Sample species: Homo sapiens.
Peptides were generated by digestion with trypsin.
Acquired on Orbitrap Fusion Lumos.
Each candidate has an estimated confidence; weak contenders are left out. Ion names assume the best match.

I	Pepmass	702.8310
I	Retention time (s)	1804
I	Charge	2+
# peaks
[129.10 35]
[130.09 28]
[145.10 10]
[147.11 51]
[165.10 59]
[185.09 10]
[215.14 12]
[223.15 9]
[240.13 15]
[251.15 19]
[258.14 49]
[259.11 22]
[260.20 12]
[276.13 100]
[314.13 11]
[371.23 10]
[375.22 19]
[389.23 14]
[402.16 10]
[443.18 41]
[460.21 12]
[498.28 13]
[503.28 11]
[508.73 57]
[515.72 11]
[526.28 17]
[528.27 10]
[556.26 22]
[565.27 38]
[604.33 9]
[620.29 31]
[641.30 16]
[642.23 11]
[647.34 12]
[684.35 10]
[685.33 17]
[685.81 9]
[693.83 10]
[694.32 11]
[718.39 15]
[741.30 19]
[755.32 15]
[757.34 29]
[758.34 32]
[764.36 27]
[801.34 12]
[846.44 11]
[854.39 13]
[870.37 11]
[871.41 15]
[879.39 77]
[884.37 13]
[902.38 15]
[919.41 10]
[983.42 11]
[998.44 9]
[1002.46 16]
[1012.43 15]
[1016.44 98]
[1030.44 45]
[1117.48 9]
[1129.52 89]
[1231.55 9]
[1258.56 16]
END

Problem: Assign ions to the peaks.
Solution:
* 147.11 = y1+
* 375.22 = y3+
* 503.28 = y4+
* 604.33 = y5+
* 764.36 = y6+
* 879.39 = y7+
* 1016.44 = y8+
* 508.73 = y8++
* 276.13 = b2+
* 526.28 = b4+
* 641.30 = b5+
* 801.34 = b6+
* 902.38 = b7+
* 1030.44 = b8+
* 515.72 = b8++
* 1258.56 = b10+
* 129.10 = y1-H2O+
* 130.09 = y1-NH3+
* 258.14 = y2-H2O+
* 998.44 = y8-H2O+
* 259.11 = b2-NH3+
* 884.37 = b7-H2O+
* 443.18 = b7-NH3++
* 1012.43 = b8-H2O+
* 498.28 = a4+
* 693.83 = precursor-H2O++
* 694.32 = precursor-NH3++
* 223.15 = internal-LH-CO
* 251.15 = internal-LH

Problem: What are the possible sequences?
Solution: FQLHDC(+57.02)TQVEK 99%
Further peaks fit a co-eluting peptide: TANDMIHAENMR, charge 2, m/z 701.81; its peaks: b4+ 402.16, y5+ 620.29, y6+ 757.34, b8+ 854.39, b9+ 983.42